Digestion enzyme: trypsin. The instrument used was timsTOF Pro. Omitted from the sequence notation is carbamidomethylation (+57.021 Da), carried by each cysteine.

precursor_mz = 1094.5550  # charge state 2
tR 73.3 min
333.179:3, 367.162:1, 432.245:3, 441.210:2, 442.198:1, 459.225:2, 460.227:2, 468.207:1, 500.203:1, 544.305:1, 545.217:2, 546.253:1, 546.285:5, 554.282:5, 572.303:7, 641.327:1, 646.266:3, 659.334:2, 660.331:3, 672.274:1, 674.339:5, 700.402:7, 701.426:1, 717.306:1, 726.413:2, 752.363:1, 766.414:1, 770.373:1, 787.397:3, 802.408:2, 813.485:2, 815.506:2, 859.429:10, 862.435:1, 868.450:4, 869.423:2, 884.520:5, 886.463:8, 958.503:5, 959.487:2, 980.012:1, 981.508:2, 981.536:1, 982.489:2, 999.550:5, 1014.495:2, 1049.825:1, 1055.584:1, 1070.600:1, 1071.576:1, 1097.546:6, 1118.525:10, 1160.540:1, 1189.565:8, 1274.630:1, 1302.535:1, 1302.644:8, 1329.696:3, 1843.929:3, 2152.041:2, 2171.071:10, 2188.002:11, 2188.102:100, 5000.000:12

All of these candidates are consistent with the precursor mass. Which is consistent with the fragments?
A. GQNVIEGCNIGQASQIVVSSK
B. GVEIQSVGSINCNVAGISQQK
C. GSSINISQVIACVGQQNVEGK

C, GSSINISQVIACVGQQNVEGK.

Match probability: 99%
Fragment assignments: 333.179 y3+, 432.245 y4+, 546.285 y5+, 674.339 y6+, 802.408 y7+, 859.429 y8+, 958.503 y9+, 1118.525 y10+, 1189.565 y11+, 1302.644 y12+, 1843.929 y17+, 459.225 b5+, 572.303 b6+, 659.334 b7+, 787.397 b8+, 886.463 b9+, 999.550 b10+, 1070.600 b11+, 1329.696 b13+, 441.210 b5-H2O+, 442.198 b5-NH3+, 641.327 b7-H2O+, 770.373 b8-NH3+, 868.450 b9-H2O+, 869.423 b9-NH3+, 981.536 b10-H2O+, 2188.102 parent+